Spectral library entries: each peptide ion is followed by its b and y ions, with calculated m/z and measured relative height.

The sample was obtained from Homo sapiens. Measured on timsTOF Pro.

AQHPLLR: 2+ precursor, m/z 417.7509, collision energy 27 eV
498.340,100 y4
288.203,84 y2
337.162,62 b3
401.287,53 y3
635.399,53 y5

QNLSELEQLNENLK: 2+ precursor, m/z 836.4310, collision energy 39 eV
858.468,100 y7
572.267,84 b5
617.325,83 y5
356.193,80 b3
987.511,74 y8
814.394,65 b7
443.225,59 b4
1100.595,42 y9
730.409,40 y6
1316.669,23 y11

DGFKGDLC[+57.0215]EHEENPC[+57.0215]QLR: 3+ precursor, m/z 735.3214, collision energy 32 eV
736.306,100 y11++
878.872,81 y14++
656.291,67 y10++
1045.473,63 y8
576.292,60 y4
733.352,58 b7
916.431,50 y7
673.345,38 y5
893.382,18 b8

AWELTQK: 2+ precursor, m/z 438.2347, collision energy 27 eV
618.346,100 y5
258.124,72 b2
489.303,63 y4
804.425,35 y6
376.219,34 y3

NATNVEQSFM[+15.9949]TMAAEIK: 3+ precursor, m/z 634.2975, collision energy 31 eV
500.246,100 b5
910.437,89 y8
763.402,84 y7
460.277,80 y4
531.314,68 y5
629.289,67 b6
1144.538,62 y10
662.354,51 y6
382.205,28 y7++
757.348,20 b7
991.448,19 b9

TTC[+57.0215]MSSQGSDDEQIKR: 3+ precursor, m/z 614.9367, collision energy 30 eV
675.318,100 y12++
631.802,82 y11++
673.399,68 y5
416.298,57 y3
903.453,54 y7
820.854,49 y14++
588.286,45 y10++
494.174,44 b4
544.357,42 y4
1262.597,35 y11
740.838,33 y13++
1047.506,32 y9
668.238,32 b6
337.203,30 y5++
1349.629,27 y12
1175.565,25 y10
788.426,25 y6
363.133,21 b3

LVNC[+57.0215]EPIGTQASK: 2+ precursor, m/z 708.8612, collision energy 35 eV
801.446,100 y8
616.276,93 b5
327.203,82 b3
1090.520,67 y10
534.288,62 y5
591.310,62 y6
930.489,45 y9
1204.563,35 y11

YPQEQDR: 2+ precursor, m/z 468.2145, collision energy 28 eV
646.283,100 b5
547.247,77 y4
290.146,72 y2
389.182,71 b3
675.306,64 y5
772.358,39 y6

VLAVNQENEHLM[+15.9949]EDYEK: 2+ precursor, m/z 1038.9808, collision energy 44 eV
284.197,100 b3
683.288,99 y5
754.409,73 b7
554.246,65 y4
830.324,63 y6
625.367,61 b6
1080.467,58 y8
383.265,55 b4
1134.554,45 b10
1452.595,42 y11
997.495,39 b9
1580.653,9 y12